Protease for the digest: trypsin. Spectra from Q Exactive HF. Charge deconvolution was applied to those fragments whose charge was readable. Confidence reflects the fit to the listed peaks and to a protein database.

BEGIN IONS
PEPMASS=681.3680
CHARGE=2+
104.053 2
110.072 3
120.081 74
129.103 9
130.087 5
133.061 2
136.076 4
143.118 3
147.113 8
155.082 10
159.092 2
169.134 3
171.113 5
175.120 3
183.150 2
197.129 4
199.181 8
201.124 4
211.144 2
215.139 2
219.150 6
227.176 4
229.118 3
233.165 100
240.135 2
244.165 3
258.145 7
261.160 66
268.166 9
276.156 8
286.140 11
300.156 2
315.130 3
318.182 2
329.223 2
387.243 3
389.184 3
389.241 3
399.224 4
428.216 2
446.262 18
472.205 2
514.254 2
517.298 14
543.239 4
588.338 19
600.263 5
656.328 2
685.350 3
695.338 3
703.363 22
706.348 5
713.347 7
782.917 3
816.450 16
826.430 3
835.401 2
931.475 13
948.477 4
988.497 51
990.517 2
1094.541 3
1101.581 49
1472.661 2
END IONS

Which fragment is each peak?
147.113 = y1, 276.156 = y2, 389.241 = y3, 446.262 = y4, 517.298 = y5, 588.338 = y6, 703.363 = y7, 816.450 = y8, 931.475 = y9, 988.497 = y10, 1101.581 = y11, 261.160 = b2, 129.103 = y1-H2O, 130.087 = y1-NH3, 258.145 = y2-H2O, 685.350 = y7-H2O, 233.165 = a2, 143.118 = int. LG-CO, 171.113 = int. LG, 199.181 = int. LL-CO, 201.124 = int. DL-CO, 227.176 = int. LL, 229.118 = int. DL, 286.140 = int. LGD, 300.156 = int. LDA, 315.130 = int. DAAG, 399.224 = int. LLGD, 120.081 = imm F

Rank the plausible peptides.
FLLGDLDAAGIEK (prob. 0.99)

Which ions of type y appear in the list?
y1, y2, y3, y4, y5, y6, y7, y8, y9, y10 and y11.